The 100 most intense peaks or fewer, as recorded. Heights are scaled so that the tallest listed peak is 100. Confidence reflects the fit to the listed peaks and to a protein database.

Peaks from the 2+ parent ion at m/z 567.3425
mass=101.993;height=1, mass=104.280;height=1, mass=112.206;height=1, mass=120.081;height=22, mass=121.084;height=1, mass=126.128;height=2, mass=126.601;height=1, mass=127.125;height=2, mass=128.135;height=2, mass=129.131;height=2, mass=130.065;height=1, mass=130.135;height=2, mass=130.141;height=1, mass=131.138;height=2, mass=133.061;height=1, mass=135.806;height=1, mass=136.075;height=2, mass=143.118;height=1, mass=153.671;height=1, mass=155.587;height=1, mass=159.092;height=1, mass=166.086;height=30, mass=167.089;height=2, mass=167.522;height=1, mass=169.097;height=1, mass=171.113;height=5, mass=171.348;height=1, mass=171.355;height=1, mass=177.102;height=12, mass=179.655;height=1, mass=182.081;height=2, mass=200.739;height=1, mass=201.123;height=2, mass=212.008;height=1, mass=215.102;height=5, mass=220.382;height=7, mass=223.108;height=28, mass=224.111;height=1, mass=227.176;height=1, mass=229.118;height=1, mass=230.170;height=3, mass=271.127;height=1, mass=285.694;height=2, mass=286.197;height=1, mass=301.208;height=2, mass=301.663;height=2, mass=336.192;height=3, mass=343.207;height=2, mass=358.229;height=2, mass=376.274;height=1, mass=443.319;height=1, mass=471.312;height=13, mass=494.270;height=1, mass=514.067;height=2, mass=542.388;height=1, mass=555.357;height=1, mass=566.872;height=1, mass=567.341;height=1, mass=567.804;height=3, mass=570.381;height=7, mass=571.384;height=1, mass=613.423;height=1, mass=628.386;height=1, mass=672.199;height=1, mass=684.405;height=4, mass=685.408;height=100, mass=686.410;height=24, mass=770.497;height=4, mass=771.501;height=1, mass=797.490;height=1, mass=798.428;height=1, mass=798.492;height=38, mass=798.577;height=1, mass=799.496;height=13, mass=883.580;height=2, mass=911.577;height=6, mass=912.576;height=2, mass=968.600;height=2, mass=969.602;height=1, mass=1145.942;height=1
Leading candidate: [+229.1629]-AGLVDILGF
Match confidence: 0.99
Modified residues: a TMT 6/10/11-plex tag on the N-terminus
Elemental formula: C51[13C]4H89N10[15N]O14
Calculated monoisotopic mass: 1132.6695 Da
Intensity explained: 84%
Backbone bonds with an ion: 8 of 8
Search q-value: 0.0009
Taxon: Oceanidesulfovibrio marinus
Observed mass: 1132.670 Da
Stretches of unproven order: none
Peaks accounted for:
ion	m/z
y1 +F	166.09
y2 +G	223.11
y3 +L	336.19
b1 +[+229.1629]-A	301.21
b2 +G	358.23
b3 +L	471.31
b4 +V	570.38
b5 +D	685.41
b6 +I	798.49
b7 +L	911.58
b8 +G	968.60
a3	443.32
a4	542.39
a6	770.50
a7	883.58
prec++	567.34
internal GL-CO	143.12
internal GL	171.11
internal DI-CO	201.12
internal VD	215.10
internal IL	227.18
internal DI	229.12
imm F	120.08
whole tag	230.17
tag reporter	126.13
tag reporter	127.13
tag reporter	128.14
tag reporter	129.13
tag reporter	130.14
tag reporter	130.14
tag reporter	131.14
imm F M+1	121.08
y1 M+1	167.09
y2 M+1	224.11
b4 M+1	571.38
b5 M+1	686.41
a6 M+1	771.50
b6 M+1	799.50
b7 M+1	912.58
b8 M+1	969.60

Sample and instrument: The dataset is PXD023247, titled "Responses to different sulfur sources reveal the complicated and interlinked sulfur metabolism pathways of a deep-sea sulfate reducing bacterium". Sample source (organism): Oceanidesulfovibrio marinus. Experimental condition: run type: fraction series; strain: CS1; material: cells. Digested with trypsin. Fragment spectra were generated by HCD and measured on Q Exactive Plus.